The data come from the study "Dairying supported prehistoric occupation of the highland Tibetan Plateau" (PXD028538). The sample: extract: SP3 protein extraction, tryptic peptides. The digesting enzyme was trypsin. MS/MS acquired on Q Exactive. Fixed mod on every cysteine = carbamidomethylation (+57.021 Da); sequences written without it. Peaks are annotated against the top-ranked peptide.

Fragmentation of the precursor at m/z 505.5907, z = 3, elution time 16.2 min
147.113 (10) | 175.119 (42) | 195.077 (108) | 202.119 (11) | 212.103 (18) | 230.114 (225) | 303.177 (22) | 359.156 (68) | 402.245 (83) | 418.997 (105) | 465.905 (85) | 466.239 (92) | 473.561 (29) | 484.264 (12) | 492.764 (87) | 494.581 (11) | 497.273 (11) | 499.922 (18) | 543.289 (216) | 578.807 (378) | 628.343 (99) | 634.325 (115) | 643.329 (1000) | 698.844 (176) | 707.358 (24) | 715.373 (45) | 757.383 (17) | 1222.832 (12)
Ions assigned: 175.12 y1, 202.12 a2, 212.10 b2-H2O, 230.11 b2, 303.18 y3, 359.16 b3, 402.25 y4, 492.76 y9++, 543.29 y10++, 578.81 y11++, 628.34 y6, 634.33 y12-H2O++, 643.33 y12++, 698.84 y13-NH3++, 707.36 y13++, 757.38 y7
Match: TQEATARQ[+0.9840]PEVAGR
Reliability: 99%
Chemical formula: C61H103N21O24 | Error: +1.2 ppm | Share of listed intensity explained: 83% | Backbone bonds with an ion: 10 of 13 | Observed mass: 1513.750 Da | Stretches of unproven order: A6-R7, P9-E10, A12-G13